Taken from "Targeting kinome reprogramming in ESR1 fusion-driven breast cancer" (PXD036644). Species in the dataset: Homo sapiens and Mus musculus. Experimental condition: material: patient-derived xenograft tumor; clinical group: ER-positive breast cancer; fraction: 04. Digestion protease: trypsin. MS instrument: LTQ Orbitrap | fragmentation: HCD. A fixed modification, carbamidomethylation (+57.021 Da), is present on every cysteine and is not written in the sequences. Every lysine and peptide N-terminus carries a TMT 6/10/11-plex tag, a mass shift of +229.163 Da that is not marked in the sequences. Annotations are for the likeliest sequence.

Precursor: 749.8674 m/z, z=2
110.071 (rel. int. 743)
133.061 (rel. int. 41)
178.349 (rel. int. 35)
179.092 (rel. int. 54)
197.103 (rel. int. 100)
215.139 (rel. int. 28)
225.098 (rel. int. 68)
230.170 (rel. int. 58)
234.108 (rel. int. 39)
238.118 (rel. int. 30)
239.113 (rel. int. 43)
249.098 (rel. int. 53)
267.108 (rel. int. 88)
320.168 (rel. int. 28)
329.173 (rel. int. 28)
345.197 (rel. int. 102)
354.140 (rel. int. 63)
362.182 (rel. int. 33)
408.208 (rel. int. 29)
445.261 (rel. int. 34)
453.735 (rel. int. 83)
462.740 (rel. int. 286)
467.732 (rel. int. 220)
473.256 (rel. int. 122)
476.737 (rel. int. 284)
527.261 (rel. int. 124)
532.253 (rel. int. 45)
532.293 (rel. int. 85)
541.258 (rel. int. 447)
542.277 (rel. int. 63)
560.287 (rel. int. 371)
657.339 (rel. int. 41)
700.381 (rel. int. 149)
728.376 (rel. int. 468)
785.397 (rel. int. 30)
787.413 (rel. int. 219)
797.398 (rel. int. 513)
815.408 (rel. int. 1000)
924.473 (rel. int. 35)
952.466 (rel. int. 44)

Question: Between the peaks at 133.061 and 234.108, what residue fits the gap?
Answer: The spacing of 101.047 matches threonine (T), whose residue mass is 101.048.

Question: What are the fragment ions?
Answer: 133.061 = y1, 234.108 = y2, 345.197 = b1, 473.256 = b2, 560.287 = b3, 657.339 = b4, 728.376 = b5, 815.408 = b6, 952.466 = b7, 476.737 = b7^2, 541.258 = b8^2, 542.277 = b3-18, 797.398 = b6-18, 467.732 = b7-18^2, 532.253 = b8-18^2, 445.261 = a2, 532.293 = a3, 700.381 = a5, 787.413 = a6, 924.473 = a7, 197.103 = internal SH-28, 225.098 = internal SH, 239.113 = internal HE-28, 249.098 = internal HE-18, 267.108 = internal HE, 354.140 = internal SHE, 110.071 = Imm-H, 230.170 = tag ion

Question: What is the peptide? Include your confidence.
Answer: DQSPASHEIATN, probability 99%